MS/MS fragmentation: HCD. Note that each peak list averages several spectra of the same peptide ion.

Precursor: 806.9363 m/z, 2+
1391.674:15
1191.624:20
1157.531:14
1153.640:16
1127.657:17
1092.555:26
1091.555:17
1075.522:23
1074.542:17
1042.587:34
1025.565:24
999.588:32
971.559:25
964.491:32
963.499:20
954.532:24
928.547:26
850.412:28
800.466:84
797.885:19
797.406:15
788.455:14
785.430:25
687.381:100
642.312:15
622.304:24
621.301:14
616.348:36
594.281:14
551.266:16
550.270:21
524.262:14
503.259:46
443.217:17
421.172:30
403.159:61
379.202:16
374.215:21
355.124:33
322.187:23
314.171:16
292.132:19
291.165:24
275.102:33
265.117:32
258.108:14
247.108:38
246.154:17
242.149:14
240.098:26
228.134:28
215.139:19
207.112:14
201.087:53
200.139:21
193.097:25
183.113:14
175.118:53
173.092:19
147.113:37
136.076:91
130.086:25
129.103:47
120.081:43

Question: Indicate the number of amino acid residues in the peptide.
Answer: Number of residues: 14.

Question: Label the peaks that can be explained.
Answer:
y_1	175.118
y_2	246.154
y_3	374.215
y_4	503.259
y_5	616.348
y_6	687.381
y_7	800.466
y_8	971.559
y_9	1042.587
b_2	201.087
b_3	314.171
b_4	443.217
b_6	642.312
y_8-NH3	954.532
y_9-NH3	1025.565
y_10-NH3	1153.640
a_2	173.092

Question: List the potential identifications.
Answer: AELEQAK(+43.01)IAIEQAR [99%]

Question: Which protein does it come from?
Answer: Chaperone protein ClpB (clpB, P63284), residues 477 to 490.